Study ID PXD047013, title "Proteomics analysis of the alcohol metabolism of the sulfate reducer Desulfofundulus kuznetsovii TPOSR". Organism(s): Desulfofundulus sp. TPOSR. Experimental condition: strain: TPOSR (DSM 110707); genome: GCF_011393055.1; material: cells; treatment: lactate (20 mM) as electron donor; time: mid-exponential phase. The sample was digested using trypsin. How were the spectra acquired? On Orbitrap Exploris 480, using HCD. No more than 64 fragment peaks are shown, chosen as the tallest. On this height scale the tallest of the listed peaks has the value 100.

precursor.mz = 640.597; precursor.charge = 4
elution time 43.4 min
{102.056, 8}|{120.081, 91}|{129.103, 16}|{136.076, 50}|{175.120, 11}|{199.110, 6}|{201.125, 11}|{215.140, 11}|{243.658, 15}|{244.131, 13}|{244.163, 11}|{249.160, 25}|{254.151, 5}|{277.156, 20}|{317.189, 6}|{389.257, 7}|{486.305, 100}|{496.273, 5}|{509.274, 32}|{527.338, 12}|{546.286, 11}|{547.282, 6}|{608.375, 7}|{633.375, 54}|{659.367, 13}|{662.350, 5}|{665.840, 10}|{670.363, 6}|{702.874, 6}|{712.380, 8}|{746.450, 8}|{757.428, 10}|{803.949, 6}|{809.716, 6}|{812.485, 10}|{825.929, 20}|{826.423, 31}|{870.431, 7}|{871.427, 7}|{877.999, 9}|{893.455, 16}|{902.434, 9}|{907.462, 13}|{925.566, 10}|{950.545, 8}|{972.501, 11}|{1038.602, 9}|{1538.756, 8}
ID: IYIEDVKREFVEEYIFPTLR, 0.90
PTMs: none
Formula: C121H183N27O34
Calculated monoisotopic mass: 2558.3421 Da
Share of listed intensity explained: 61%
Bond coverage: 7 of 19
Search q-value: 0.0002
Marked peaks:
175.120	y1
389.257	y3
486.305	y4
243.658	y4++
633.375	y5
317.189	y5++
746.450	y6
277.156	b2
825.929	b13++
907.462	b14++
249.160	a2
199.110	int. PT
215.140	int. TL
102.056	E immonium
120.081	F immonium
136.076	Y immonium
826.423	b13++ M+1